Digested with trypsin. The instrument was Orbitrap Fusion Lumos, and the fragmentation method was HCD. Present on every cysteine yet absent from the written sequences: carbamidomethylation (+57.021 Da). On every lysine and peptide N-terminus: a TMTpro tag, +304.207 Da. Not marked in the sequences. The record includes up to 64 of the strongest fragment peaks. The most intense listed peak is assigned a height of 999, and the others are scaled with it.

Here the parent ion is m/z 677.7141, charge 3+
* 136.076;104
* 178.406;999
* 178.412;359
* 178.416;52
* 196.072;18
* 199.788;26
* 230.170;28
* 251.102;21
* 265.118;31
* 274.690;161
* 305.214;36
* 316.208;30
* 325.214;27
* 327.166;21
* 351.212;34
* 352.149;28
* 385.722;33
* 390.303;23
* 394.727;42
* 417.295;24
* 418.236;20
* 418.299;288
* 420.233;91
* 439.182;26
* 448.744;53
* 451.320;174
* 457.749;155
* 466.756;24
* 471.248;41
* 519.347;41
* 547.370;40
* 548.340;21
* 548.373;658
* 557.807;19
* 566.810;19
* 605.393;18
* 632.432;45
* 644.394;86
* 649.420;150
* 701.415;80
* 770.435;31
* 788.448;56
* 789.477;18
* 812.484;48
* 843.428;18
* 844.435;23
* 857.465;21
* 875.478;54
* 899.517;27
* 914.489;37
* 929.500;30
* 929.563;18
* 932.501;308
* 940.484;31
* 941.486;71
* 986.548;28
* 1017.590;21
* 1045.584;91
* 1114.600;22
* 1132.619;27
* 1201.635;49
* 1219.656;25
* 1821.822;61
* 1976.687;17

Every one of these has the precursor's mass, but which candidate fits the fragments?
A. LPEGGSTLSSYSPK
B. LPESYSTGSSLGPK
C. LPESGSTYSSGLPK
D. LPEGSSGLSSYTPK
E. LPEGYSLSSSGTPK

Result: D, LPEGSSGLSSYTPK.

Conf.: 0.99
Labelled peaks:
- 451.32: y1
- 548.37: y2
- 274.69: y2(2+)
- 649.42: y3
- 325.21: y3(2+)
- 812.48: y4
- 899.52: y5
- 986.55: y6
- 418.30: b1
- 644.39: b3
- 701.42: b4
- 788.45: b5
- 875.48: b6
- 932.50: b7
- 1045.58: b8
- 1132.62: b9
- 1219.66: b10
- 316.21: y3-18(2+)
- 770.44: b5-18
- 857.47: b6-18
- 914.49: b7-18
- 1114.60: b9-18
- 1201.64: b10-18
- 390.30: a1
- 1017.59: a8
- 251.10: internal SY
- 265.12: internal YT
- 352.15: internal SYT
- 439.18: internal SSYT
- 136.08: imm Y
- 305.21: whole tag